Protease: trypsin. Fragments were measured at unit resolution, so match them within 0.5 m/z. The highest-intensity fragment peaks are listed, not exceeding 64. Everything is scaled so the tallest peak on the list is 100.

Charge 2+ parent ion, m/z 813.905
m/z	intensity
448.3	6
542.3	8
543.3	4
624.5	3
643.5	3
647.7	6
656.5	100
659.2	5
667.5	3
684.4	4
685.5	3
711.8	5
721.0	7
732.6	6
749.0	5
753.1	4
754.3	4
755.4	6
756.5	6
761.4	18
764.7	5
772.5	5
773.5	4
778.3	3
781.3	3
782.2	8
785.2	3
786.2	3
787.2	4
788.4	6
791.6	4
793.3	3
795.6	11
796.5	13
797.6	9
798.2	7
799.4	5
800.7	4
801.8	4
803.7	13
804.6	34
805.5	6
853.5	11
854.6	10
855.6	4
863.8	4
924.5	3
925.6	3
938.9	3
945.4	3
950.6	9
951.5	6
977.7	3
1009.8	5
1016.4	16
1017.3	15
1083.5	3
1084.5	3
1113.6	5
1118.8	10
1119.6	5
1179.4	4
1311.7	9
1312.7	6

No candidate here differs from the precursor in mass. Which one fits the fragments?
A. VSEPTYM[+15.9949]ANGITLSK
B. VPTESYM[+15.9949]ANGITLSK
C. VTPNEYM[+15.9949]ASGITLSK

Answer A: VSEPTYM[+15.9949]ANGITLSK. Compare the matched b and y ions: 11 for A, 8 for B and 5 for C.

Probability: 0.99
Peak labels: y4 = 448.3, y12++ = 656.5, b6-H2O = 659.2, y7 = 732.6, a7 = 796.5, y8 = 803.7, precursor-H2O++ = 804.6, y9 = 950.6, y9 isotope = 951.5, y10 = 1113.6, y12 = 1311.7, y12 isotope = 1312.7